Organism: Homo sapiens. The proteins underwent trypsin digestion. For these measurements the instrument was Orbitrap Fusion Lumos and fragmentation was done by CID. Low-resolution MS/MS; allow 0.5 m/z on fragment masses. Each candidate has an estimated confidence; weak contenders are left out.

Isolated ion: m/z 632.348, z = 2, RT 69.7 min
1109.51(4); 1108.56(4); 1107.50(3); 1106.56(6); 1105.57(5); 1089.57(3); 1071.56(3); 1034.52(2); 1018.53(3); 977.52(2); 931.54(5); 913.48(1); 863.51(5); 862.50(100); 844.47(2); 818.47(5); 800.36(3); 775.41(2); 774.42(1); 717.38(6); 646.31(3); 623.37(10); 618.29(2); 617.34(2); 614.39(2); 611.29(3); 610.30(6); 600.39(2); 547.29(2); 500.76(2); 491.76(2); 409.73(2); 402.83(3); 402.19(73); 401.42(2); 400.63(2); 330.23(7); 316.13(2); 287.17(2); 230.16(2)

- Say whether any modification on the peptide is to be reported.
  Yes. On the peptide: a TMT 6/10/11-plex tag on the N-terminus.

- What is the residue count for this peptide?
  The peptide is 10 residues long.

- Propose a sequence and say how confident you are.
  (tmt)-GDPFATLSAR
Certainty: almost certain, 99%

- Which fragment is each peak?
  862.50  y8
287.17  b1
402.19  b2
646.31  b4
717.38  b5
818.47  b6
931.54  b7
1018.53  b8
1089.57  b9
844.47  y8-H2O
800.36  b6-H2O
913.48  b7-H2O
1071.56  b9-H2O
623.37  parent-H2O 2+
863.51  y8 13C

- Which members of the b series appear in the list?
  b1, b2, b4, b5, b6, b7, b8 and b9.

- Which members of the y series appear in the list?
  y8.

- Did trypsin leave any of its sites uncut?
  Count: 0.

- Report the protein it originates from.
  N-terminal kinase-like protein (SCYL1, Q96KG9), residues 736 to 745.